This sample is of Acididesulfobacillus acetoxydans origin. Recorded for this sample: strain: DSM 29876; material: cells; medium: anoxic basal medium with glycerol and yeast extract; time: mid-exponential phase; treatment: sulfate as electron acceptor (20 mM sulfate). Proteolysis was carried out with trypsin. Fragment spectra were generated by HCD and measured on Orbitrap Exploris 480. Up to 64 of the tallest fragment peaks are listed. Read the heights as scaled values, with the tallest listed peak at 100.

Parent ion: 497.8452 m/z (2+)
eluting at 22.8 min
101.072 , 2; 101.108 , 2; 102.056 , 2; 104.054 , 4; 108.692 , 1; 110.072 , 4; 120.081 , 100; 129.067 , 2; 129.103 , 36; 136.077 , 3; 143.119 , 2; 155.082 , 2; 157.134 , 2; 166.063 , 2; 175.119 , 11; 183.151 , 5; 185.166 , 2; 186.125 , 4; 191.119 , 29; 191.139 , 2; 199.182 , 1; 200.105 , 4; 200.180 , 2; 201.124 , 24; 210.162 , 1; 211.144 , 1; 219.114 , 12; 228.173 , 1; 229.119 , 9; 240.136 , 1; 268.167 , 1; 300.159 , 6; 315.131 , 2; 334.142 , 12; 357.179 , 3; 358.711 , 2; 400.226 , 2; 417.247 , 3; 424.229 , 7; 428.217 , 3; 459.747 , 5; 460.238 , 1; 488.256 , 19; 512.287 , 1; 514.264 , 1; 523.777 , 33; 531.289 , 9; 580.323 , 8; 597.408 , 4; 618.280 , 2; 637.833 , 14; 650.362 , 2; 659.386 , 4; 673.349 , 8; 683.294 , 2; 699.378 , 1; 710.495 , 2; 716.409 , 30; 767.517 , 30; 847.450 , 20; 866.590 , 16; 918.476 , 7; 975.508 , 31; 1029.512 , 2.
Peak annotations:
* 175.119 = y_1
* 597.408 = y_5
* 710.495 = y_6
* 767.517 = y_7
* 866.590 = y_8
* 228.173 = b_2
* 210.162 = b_2-H2O
* 211.144 = b_2-NH3
* 268.167 = b_3-NH3
* 101.108 = a_1
Peptide call: KVGLVPILR
Posterior probability: 90%
Alternatives: -
Modifications: none
Formula: C47H87N13O10
Matched intensity: 13%
Bond coverage: 5 of 8
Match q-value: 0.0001
Protein: Uracil phosphoribosyltransferase (upp, A0A8S0W1Q9)
Organism: Acididesulfobacillus acetoxydans
Observed mass: 993.676 Da